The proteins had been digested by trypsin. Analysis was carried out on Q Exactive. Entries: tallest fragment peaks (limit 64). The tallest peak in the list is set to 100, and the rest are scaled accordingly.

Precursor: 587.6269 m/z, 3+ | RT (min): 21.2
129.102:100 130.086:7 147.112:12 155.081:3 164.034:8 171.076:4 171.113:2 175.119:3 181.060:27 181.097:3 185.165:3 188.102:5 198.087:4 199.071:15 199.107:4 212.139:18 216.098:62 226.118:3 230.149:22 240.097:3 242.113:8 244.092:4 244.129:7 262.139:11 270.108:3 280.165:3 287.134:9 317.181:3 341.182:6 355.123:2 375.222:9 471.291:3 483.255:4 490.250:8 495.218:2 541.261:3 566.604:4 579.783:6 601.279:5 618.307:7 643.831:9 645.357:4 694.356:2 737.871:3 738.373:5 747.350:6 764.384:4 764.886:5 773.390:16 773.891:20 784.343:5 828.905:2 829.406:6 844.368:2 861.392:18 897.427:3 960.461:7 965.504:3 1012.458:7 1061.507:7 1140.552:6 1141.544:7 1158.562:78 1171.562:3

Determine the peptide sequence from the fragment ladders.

The 3+ precursor at m/z 587.6269 corresponds to a neutral mass of 1759.859 Da.

y ladder, read from the C-terminal end, beginning with water plus a proton (19.018):
y1 147.112: +128.094 = K
y2 262.139: +115.027 = D
y3 375.222: +113.083 = L/I
y4 490.250: +115.028 = D
y5 618.307: +128.057 = Q
y6 747.350: +129.043 = E
y7 861.392: +114.042 = N
y8 960.461: +99.069 = V
y9 1061.507: +101.046 = T
y10 1158.562: +97.055 = P
From: last y ion; to: whole peptide (MH+); difference: 602.30 = a gap, left open

For the b series, read from the N-terminus and start from a proton (1.007):
b2 216.098: +215.091 = a gap consistent with N + T, or Q + S
b3 287.134: +71.036 = A

Across the two ladders, b 287.134 to the complement of y 1158.562: 316.18 = a gap, left open

What the steps support is [215.091]A[316.18]PTVNEQDLDK; they leave the rest open. Each L may be isoleucine.

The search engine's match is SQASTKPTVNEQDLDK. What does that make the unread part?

SQ accounts for the 215.091 gap (calc. 215.091).
STK accounts for the 316.18 gap (calc. 316.175).
Whole peptide: calculated 1759.859 Da, measured 1759.859.

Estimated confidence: 99%
Fragment assignments: y1-H2O (129.102), y10 (1158.562), b2 (216.098), internal TK (230.149), y14 2+ M+1 (773.891), internal TK-H2O (212.139), y7 (861.392), y14 2+ (773.390), b2-NH3 (199.071), y1 (147.112), y2 (262.139), y11 2+ (643.831), y3 (375.222), b3 (287.134), y4 (490.250), y9 (1061.507), y2-H2O (244.129), y10-NH3 (1141.544), y5 (618.307), y1-NH3 (130.086), y8 (960.461), y10-H2O (1140.552), y6 (747.350), y10 2+ (579.783), a2 (188.102), y5-NH3 (601.279), y14-H2O 2+ M+1 (764.886), internal PT (199.107), y14-H2O 2+ (764.384), internal NE (244.092), b2-H2O (198.087), internal STK (317.181), b3-NH3 (270.108), internal PTVNE (541.261), internal PT-H2O (181.097), y13 2+ (737.871), internal PT-CO (171.113), y7-NH3 (844.368), y15-NH3 2+ (828.905), y12 2+ (694.356)